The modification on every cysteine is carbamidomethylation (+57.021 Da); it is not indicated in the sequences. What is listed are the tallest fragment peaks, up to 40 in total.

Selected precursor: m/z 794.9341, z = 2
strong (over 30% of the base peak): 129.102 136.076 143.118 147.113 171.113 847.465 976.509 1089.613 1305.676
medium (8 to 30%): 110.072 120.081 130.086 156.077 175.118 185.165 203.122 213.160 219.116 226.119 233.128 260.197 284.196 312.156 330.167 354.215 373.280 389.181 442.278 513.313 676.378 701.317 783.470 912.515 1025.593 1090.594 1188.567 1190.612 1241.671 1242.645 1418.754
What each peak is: y1 +K 147.113, y2 +L 260.197, y3 +L 373.280, y7 847.465, y8 +E 976.509, y11 +N(deam)TL 1305.676, y12 +L 1418.754, b2 +AV 171.113, b3 +L 284.196, y1-H2O 129.102, y1-NH3 130.086, y7-CH4SO 783.470, y8-CH4SO 912.515, y9-CH4SO 1025.593, y11-CH4SO 1241.671, a2 143.118, int. VL-CO 185.165, int. VL 213.160, int. LN(deam)T-H2O 312.156, int. LN(deam)T 330.167
Top hit: AVLN(deam)TLENNM(ox)VLLK
Reliability: secure, 98%
Alternatives: none close
Modifications: deamidation on N4 and oxidation on M10
Molecular formula: C69H121N17O23S
Error: -0.3 ppm
Share of listed intensity explained: 62%
Cleavages seen: 7 of 13
From protein: Acetyl-CoA carboxylase, putative (Tb08.10K10.720, Q57YR7)
Residues: 894-907
Protein's organism: Trypanosoma brucei
Measured neutral mass: 1587.854 Da
Order not shown by the fragments: A1-V2, N4-L6, N8-V11

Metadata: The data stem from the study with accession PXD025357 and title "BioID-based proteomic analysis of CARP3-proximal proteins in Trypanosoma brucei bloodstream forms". Origin (species): Trypanosoma brucei. Recorded for this sample: material: cells; time: bloodstream form. Protein digestion was performed with trypsin. The instrument used was Q Exactive. Multiply charged fragments may be listed at their singly charged m/z, since the data were charge-deconvoluted.